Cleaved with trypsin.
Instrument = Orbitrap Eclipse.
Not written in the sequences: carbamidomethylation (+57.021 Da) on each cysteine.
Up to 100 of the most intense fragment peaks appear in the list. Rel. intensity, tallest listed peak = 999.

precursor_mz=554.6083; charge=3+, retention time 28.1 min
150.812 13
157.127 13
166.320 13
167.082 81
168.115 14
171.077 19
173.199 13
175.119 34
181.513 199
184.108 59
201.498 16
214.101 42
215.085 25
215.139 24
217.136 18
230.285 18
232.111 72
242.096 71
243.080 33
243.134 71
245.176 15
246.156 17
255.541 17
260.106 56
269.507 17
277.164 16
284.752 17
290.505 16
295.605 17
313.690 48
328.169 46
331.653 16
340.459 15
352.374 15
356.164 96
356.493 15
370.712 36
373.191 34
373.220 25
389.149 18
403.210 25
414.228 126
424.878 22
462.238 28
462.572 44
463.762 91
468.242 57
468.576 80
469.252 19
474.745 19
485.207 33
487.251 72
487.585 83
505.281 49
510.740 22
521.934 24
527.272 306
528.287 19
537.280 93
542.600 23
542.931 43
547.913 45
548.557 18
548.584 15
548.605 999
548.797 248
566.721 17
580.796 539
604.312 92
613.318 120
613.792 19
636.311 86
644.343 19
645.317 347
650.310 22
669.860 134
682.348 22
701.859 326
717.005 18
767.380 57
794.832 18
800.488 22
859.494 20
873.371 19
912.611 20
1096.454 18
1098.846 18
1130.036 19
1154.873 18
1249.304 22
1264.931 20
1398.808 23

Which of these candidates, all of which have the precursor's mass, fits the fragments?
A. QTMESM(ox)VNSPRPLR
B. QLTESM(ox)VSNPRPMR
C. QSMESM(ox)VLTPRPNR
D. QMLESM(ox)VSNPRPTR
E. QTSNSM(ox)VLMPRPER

It is D, QMLESM(ox)VSNPRPTR. b and y ions matched in the spectrum: 2 for A, 3 for B, 3 for C, 13 for D and 2 for E.

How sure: 0.99
Explained peaks: 175.119 (y1), 215.139 (int LE-CO), 232.111 (a2), 242.096 (b2-H2O), 243.080 (b2-NH3), 243.134 (int LE), 260.106 (b2), 313.690 (y5++), 356.164 (b3-NH3), 370.712 (y6++), 373.191 (b3), 373.220 (y3), 414.228 (y7++), 463.762 (y8++), 468.242 (y12+++), 468.576 (y12+++ isotope), 485.207 (b4-NH3), 505.281 (y9-CH4SO++), 537.280 (y9++), 548.605 (parent-H2O+++), 548.797 (y10-CH4SO++), 580.796 (y10++), 613.318 (y11-CH4SO++), 636.311 (y11-H2O++), 645.317 (y11++), 669.860 (y12-CH4SO++), 701.859 (y12++), 767.380 (y13++)